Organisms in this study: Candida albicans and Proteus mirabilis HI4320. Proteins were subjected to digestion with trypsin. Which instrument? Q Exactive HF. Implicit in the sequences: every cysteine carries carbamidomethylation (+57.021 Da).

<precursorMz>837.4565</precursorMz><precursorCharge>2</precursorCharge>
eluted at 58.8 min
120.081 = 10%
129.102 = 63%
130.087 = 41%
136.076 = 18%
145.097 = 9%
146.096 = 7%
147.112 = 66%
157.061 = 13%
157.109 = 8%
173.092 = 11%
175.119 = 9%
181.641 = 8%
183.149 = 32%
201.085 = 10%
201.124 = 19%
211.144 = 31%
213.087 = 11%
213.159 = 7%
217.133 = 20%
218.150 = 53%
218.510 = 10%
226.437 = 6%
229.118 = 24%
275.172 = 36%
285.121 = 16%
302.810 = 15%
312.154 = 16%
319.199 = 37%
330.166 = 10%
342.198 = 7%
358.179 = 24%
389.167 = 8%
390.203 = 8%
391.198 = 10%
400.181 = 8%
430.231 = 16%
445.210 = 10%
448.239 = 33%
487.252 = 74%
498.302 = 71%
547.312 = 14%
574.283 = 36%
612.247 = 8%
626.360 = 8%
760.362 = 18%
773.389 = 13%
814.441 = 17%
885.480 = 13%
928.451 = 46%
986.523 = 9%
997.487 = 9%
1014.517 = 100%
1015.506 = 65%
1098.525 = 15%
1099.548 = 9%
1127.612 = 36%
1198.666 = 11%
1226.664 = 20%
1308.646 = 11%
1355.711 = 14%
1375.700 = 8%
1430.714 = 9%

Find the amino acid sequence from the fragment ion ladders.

The precursor at m/z 837.4565 with charge 2+ has a neutral mass of 1672.898 Da.

y ladder, read from the C-terminal end, beginning with water plus a proton (19.018):
y1 147.112: +128.094 = K
y2 218.150: +71.038 = A
y3 319.199: +101.049 = T
y4 448.239: +129.040 = E
y5 547.312: +99.073 = V
The whole peptide (MH+) lies 1126.59 above the last y ion, matching an unresolved gap

We read the b series from the N-terminus, starting from a proton (1.007):
b? 498.302: +497.295 = an unresolved gap
b? 626.360: +128.058 = Q
b? 814.441: +188.081 = perhaps G + M, or S + T (order unknown)
b? 885.480: +71.039 = A
b? 1014.517: +129.037 = E
b? 1127.612: +113.095 = L/I
b? 1226.664: +99.052 = V
b? 1355.711: +129.047 = E
Whole peptide (MH+, less water) minus the last b ion: 300.18 = an unresolved gap

These steps get as far as {497.295}Q{188.081}AELVETAK, leaving the gaps open. L stands for leucine or isoleucine, which have the same mass.

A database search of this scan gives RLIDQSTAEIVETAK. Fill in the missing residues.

497.295: RLID, 497.296 by calculation
188.081: ST, 188.080 by calculation
The whole peptide comes to 1672.900 Da, against 1672.898 measured.

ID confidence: almost certain
Peak annotations:
ion	m/z
y1-H2O+	129.102
y1-NH3+	130.087
int. TA-CO	145.097
y1+	147.112
int. TA	173.092
int. AE	201.085
y2-NH3+	201.124
int. IV	213.159
y2+	218.150
int. ID	229.118
int. VET-H2O	312.154
y3+	319.199
int. VET	330.166
int. STAE	389.167
y4-H2O+	430.231
y4+	448.239
b4+	498.302
y5+	547.312
b5+	626.360
b7+	814.441
b8+	885.480
a9+	986.523
b9-NH3+	997.487
b9+	1014.517
b10+	1127.612
b11+	1226.664
b12+	1355.711